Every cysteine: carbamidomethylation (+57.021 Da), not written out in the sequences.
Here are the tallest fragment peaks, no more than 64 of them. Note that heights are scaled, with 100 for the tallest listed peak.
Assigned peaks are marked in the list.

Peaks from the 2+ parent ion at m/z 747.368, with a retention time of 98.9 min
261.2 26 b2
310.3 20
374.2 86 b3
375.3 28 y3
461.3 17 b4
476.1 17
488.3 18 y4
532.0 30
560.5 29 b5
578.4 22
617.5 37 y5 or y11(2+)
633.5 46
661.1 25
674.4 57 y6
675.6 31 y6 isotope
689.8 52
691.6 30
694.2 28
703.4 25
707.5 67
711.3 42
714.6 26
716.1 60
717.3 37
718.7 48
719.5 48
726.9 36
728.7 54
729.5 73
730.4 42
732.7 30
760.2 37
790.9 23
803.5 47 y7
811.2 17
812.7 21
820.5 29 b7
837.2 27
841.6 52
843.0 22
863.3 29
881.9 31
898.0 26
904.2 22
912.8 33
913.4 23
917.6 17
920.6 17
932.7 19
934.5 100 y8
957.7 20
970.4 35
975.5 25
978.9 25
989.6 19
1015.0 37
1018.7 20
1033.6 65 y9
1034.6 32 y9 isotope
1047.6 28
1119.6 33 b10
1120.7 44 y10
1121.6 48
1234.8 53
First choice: M(+15.99)LLSVMEGELEAR (almost certain, 99%)
Molecular formula: C62H108N16O22S2 | Theoretical neutral mass: 1492.7266 Da | Intensity explained: 30% | Protein match: Cortactin-binding protein 2 (CTTNBP2, Q8WZ74)

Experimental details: The specimen is from Homo sapiens. Experimental condition: strain: CAL-51; material: cell lysate immunoprecipitate; health: breast carcinoma; treatment: control IgG; extract: SDS-PAGE gel band above 170 kDa. Proteolysis was carried out with trypsin. Note that the instrument was LTQ Orbitrap Elite. Fragment m/z values are accurate only to about 0.5.